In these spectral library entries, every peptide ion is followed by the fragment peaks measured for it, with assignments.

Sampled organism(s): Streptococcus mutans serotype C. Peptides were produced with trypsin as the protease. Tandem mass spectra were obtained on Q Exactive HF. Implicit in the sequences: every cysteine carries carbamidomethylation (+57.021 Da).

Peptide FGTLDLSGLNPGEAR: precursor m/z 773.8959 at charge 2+
120.081	16	immonium F
175.118	7	y1
187.144	5	?
205.097	14	b2
217.559	22	?
226.155	4	?
246.156	18	y2
288.135	27	b3-H2O
306.145	21	b3
330.165	6	int. TLD
373.222	6	?
387.188	5	int. GTLD
489.239	4	?
512.250	5	y5-NH3
516.245	9	b5-H2O
529.275	42	y5
530.271	15	?
534.256	8	b5
643.315	25	y6
756.396	14	y7
813.420	64	y8
900.449	100	y9
1013.533	45	y10
1128.566	56	y11
1241.643	8	y12
Posterior probability: 99%

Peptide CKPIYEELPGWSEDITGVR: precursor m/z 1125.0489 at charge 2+
175.120	11	y1
183.150	13	int. PI-CO
211.145	13	int. PI
271.123	17	b2-H2O
271.174	3	?
272.107	10	b2-NH3
289.134	12	b2
303.656	29	?
303.699	12	?
367.238	3	?
374.206	4	int. PIY
422.161	4	?
499.276	3	b4
503.250	4	int. PIYE
535.242	3	int. IYEE
545.340	17	y5
599.250	5	?
632.290	17	int. PIYEE
745.372	13	int. PIYEEL
869.455	18	?
870.452	26	?
876.449	4	y8
968.517	4	?
969.540	5	?
1033.496	5	b8
1040.565	4	?
1111.598	3	?
1116.528	4	precursor-NH3^2+
1119.525	5	y10
1172.545	3	?
1211.645	4	?
1214.628	6	?
1216.303	5	?
1216.595	100	y11
1314.134	4	?
1321.653	6	?
1322.138	15	?
1329.667	13	y12
1370.657	4	?
1379.187	10	?
1440.705	5	y13-H2O
1458.710	13	y13
1483.743	11	?
1526.748	9	?
1587.760	15	y14
1641.784	4	?
1750.799	25	y15
1961.003	25	y17
1961.971	37	?
1962.949	14	?
Posterior probability: 99%

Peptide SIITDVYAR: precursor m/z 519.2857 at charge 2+
72.081	3	immonium V
84.045	5	?
84.081	5	?
86.097	97	immonium L/I
87.056	4	?
88.040	1	immonium D
101.071	5	?
105.066	1	?
120.081	4	?
128.107	4	?
129.102	10	?
130.086	1	?
136.076	3	immonium Y
142.123	2	?
143.118	2	?
147.113	2	?
158.092	1	y1-NH3
171.112	2	?
173.128	100	a2
175.119	10	y1
186.123	2	?
187.107	1	?
187.144	6	int. IT-CO
197.129	2	int. IT-H2O
199.180	2	int. II-CO
201.123	35	b2
204.134	7	?
215.139	5	int. IT
217.080	1	int. TD
227.175	1	int. II
229.131	2	y2-NH3
235.107	1	int. YA
242.150	5	?
246.156	2	y2
269.186	1	?
299.061	1	?
303.673	1	?
312.154	2	int. ITD-H2O
314.207	2	b3
316.150	3	int. TDV
317.218	6	?
330.166	3	int. ITD
355.233	2	?
378.210	2	?
392.192	5	y3-NH3
401.238	1	?
409.219	7	y3
427.266	1	?
428.250	3	?
429.237	1	int. ITDV
445.277	2	?
479.215	1	int. TDVY
508.287	29	y4
558.360	5	?
623.314	22	y5
642.316	2	?
671.443	2	?
680.337	2	?
706.350	1	y6-H2O
724.362	49	y6
734.346	2	?
755.402	1	?
819.435	2	y7-H2O
837.446	44	y7
Posterior probability: 99%